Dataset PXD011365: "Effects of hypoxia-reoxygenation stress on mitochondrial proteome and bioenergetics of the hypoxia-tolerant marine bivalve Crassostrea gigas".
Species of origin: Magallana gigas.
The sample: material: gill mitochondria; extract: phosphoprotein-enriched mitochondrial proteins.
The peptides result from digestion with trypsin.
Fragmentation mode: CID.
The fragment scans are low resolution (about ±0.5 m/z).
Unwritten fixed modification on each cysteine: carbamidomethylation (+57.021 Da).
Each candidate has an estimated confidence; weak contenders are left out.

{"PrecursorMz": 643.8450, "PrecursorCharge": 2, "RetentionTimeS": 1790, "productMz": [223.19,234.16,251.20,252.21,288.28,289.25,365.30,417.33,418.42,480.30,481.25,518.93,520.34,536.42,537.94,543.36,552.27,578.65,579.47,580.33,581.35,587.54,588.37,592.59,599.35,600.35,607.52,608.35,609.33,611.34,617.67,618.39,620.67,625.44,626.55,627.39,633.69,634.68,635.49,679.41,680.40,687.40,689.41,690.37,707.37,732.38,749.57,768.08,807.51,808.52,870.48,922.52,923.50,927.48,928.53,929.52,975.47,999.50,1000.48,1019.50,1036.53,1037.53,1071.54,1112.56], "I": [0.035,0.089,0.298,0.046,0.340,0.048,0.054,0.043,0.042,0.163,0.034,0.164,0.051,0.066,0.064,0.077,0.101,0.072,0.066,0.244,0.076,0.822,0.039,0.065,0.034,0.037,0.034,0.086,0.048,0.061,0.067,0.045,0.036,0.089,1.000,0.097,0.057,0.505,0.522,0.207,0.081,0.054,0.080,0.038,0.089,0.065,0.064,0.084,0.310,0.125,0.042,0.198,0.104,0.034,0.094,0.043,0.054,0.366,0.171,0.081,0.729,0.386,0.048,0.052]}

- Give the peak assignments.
  * 587.54 = y9++
* 1036.53 = y8+
* 634.68 = prec-H2O++
* 1037.53 = y8+ isotope
* 999.50 = b8+
* 288.28 = y2+
* 807.51 = y6+
* 251.20 = b2+
* 580.33 = y4+
* 679.41 = y5+
* 922.52 = y7+
* 1000.48 = b8+ isotope
* 518.93 = y8++
* 480.30 = b4+
* 808.52 = y6+ isotope
* 923.50 = y7+ isotope
* 234.16 = b2-NH3+
* 707.37 = b6+
* 608.35 = b5+
* 1019.50 = y8-NH3+
* 680.40 = y5+ isotope
* 689.41 = b6-H2O+
* 581.35 = y4+ isotope
* 365.30 = b3+
* 1112.56 = b9+
* 417.33 = y3+
* 870.48 = b7+
* 223.19 = a2+
* 481.25 = b4+ isotope

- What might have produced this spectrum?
  LHNDKVYELR
How sure: confident

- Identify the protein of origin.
  NIPSNAP domain-containing protein (A0A8W8MUR6), residues 27 to 36 (shared; other genes: 2).